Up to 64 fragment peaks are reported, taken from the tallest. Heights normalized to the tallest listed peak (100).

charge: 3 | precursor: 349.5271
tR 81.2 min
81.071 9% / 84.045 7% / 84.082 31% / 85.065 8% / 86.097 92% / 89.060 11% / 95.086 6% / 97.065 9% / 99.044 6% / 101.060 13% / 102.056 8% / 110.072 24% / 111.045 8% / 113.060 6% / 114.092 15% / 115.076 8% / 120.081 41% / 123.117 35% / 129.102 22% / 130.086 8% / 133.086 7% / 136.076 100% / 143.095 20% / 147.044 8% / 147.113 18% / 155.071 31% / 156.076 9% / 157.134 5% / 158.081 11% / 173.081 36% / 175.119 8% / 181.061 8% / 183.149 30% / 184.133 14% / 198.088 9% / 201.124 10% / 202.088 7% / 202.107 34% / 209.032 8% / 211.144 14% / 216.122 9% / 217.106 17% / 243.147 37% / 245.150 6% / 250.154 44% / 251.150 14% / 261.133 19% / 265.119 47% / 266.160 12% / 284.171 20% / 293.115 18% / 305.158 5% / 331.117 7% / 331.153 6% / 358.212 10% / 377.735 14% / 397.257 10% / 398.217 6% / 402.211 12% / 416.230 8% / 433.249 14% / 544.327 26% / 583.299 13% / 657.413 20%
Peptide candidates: {"YEPLFLHK": 0.99}
Chemical formula: C52H75N11O12; Monoisotopic mass: 1045.5597 Da; Precursor error: -0.2 ppm; Bond coverage: 6 of 7; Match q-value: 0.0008; From protein: Sorting assembly machinery 50 kDa subunit (SAM50, P53969); Location: 216-223; Protein's organism: Saccharomyces cerevisiae; Observed mass: 1045.559 Da; Residues the ladder does not order: Y1-E2
Annotated peaks: immonium E-18 84.045 | immonium K-17 84.082 | immonium L/I 86.097 | immonium E 102.056 | immonium H 110.072 | immonium F 120.081 | y1-18 129.102 | y1-17 130.086 | immonium Y 136.076 | y1 147.113 | a2 265.119 | y2-18 266.160 | y2 284.171 | b2 293.115 | int PLF 358.212 | y6^2 377.735 | y3 397.257 | int FLH 398.217 | y7-18^2 433.249 | y4 544.327 | y5 657.413

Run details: The sample material stems from Saccharomyces cerevisiae. The sample: treatment: anti-FLAG pull-down (bait Xrn1-FLAG); extract: SDS-PAGE in-gel tryptic digest. The enzyme used for digestion was trypsin. Data were collected with HCD fragmentation on Q Exactive.